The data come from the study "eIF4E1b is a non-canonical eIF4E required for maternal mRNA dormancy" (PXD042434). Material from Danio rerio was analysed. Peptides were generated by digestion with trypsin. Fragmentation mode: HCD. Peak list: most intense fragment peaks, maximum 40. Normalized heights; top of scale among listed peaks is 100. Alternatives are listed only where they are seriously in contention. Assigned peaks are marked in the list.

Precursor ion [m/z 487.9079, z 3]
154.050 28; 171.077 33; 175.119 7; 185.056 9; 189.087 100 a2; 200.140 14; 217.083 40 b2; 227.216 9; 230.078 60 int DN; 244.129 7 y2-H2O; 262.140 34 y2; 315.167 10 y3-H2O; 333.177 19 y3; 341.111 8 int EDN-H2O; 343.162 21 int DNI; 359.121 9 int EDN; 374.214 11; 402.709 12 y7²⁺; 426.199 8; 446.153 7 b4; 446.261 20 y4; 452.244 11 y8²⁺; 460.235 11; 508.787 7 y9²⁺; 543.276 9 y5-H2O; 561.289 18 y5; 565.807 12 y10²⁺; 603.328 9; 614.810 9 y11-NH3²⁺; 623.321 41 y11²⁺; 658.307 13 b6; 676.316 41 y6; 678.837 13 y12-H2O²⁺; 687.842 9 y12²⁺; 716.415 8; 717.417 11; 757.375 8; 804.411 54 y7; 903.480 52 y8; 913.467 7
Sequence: SEDNIVKDDLADK - 99%
Matched intensity: 79%; Bonds covered: 11 of 12; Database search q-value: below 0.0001; Neutral mass: 1460.702 Da; Stretches of unproven order: D12-K13